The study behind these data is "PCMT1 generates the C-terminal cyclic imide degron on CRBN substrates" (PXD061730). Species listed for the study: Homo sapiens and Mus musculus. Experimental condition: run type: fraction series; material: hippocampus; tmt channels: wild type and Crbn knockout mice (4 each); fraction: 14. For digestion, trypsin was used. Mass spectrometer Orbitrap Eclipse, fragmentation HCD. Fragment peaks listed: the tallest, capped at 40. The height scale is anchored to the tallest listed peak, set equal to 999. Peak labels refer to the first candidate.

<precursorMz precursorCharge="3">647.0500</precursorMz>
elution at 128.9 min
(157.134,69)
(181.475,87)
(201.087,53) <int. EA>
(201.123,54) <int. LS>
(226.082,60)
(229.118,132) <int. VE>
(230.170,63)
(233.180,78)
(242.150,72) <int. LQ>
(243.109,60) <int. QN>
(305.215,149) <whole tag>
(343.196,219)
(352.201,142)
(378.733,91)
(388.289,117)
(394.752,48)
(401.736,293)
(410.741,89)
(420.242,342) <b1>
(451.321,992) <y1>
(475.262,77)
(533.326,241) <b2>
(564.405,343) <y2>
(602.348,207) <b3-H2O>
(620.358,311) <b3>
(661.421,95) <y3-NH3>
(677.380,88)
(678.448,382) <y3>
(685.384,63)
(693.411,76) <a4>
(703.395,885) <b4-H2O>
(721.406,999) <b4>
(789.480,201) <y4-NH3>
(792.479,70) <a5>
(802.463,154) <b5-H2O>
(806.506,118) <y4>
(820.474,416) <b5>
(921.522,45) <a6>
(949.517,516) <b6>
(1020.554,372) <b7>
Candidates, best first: {"[+304.2071]-DLSTVEALQNLK[+304.2071]": "near certain, 99%"}
Chemical formula: C73[13C]14H149N17[15N]4O27; Calculated mass: 1938.1283 Da; Error: -0.1 ppm; Matched intensity: 82%; Cleavages seen: 11 of 11; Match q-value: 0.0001; Precursor neutral mass: 1938.128 Da